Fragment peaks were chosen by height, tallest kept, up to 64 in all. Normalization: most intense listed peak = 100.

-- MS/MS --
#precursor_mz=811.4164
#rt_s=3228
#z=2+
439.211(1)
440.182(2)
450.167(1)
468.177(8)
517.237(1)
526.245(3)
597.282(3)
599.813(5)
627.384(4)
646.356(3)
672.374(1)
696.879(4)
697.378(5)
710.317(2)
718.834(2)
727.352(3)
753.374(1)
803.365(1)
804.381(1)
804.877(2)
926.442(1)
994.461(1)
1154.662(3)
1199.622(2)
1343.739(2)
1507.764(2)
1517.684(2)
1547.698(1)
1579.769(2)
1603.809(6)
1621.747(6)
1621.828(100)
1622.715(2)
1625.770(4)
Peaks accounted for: 627.384 [y5] | 1154.662 [y10] | 646.356 [y11 2+ +H] | 696.879 [y12 2+ +T] | 1507.764 [y13 +D] | 468.177 [b4] | 450.167 [b4-H2O] | 440.182 [a4] | 1621.828 [p] | 697.378 [y12 2+ iso1]
First choice: NDTHPSMVIPELIR
Posterior probability: 90%
Competing matches: none
Modifications: none
Molecular formula: C70H116N20O22S
Calculated monoisotopic mass: 1620.8294 Da
Matched intensity: 69%
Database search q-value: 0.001
Observed mass: 1620.818 Da
Peptide ends: one end was not made by the enzyme
Residues the ladder does not order: P5-I9, P10-R14

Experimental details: Enzymatic digestion was performed using trypsin.